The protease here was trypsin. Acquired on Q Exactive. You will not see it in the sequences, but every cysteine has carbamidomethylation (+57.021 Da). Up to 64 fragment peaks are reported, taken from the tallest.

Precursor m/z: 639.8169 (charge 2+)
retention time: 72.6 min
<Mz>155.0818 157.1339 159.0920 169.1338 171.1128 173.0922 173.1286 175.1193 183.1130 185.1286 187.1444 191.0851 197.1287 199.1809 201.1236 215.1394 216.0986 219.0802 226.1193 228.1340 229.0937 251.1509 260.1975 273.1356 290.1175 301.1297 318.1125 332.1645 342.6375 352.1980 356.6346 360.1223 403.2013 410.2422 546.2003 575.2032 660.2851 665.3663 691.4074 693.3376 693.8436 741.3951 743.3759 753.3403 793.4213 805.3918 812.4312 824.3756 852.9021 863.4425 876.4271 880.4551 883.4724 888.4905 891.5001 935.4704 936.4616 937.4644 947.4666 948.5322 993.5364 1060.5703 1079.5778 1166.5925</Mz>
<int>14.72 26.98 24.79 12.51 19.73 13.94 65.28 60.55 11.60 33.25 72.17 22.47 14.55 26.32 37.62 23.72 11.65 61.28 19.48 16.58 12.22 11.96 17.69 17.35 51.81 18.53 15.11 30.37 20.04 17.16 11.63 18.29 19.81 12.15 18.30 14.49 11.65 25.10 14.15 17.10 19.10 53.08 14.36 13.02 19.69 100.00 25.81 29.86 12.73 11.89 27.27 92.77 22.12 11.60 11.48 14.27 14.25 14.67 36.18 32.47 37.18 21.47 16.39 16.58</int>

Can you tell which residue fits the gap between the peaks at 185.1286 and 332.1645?
Between the peaks lies a gap of 147.0359, matching methionine (M) with oxidation, for which the residue mass is 147.0354.

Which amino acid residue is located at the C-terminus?
Lysine, K.

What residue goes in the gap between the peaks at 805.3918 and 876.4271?
The interval measures 71.0353 and matches alanine (A), residue mass 71.0371.

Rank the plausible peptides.
  LAM(+15.99)AAPDM(+15.99)WIK 0.98

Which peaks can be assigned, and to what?
157.1339 a2, 159.0920 immonium W, 185.1286 b2, 260.1975 y2, 332.1645 b3, 403.2013 b4, 410.2422 b5-CH4SO, 741.3951 y6-CH4SO, 805.3918 y6, 812.4312 y7-CH4SO, 876.4271 y7, 883.4724 y8-CH4SO, 947.4666 y8

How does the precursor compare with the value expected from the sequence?
The deviation from the calculated m/z of 639.8147 is +3.5 ppm.

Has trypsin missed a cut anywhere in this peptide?
There are none.

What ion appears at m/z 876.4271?
m/z 876.4271, ion y7, the last 7 residues (APDMWIK), charge 1+.